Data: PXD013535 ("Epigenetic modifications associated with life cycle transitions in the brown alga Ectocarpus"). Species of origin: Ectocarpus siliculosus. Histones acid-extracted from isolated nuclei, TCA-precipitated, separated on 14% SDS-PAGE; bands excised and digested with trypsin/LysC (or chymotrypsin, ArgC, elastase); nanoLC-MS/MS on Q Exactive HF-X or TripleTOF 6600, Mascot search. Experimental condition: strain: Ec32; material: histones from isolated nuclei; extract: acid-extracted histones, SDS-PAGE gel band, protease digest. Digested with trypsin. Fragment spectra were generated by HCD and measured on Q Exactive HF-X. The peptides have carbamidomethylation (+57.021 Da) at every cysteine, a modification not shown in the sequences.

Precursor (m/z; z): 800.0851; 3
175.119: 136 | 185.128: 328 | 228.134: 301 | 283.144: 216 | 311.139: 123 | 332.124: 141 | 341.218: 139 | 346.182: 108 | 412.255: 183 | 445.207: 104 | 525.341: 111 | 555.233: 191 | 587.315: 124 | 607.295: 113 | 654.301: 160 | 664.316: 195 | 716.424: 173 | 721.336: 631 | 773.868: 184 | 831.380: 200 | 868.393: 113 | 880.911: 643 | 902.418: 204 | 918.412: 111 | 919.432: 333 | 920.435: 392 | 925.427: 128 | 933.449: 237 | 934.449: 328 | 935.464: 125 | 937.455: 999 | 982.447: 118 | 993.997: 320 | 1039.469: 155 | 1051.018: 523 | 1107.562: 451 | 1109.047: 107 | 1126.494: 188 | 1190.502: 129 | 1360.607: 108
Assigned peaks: 175.119 y1 +R, 716.424 y5, 587.315 y9 2+, 773.868 y12 2+ +EED, 831.380 y13 2+ +D, 880.911 y14 2+ +V, 937.455 y15 2+ +I, 993.997 y16 2+ +I, 1051.018 y17 2+ +N, 1107.562 y18 2+ +L, 185.128 b2 +AI, 412.255 b4 +LN, 525.341 b5 +I, 228.134 int(LN), 341.218 int(ILN)
Candidate peptides:
#1 AILNIIVDEEDREGDKINWR	near certain
Elemental formula: C104H168N30O35; Monoisotopic mass: 2397.2288 Da; Error: +1.9 ppm; Explained intensity: 50%; From protein: Serine/threonine-protein phosphatase (PP, D8LS29); Measured neutral mass: 2397.233 Da
Probably mixed in: GGGFGGGSSFGGGSGFSGGGFGGGGFGGGR (3+, m/z 800.34): 346.182 y4, 607.295 y7, 664.316 y8, 721.336 y9, 925.427 y11, 982.447 y12, 1039.469 y13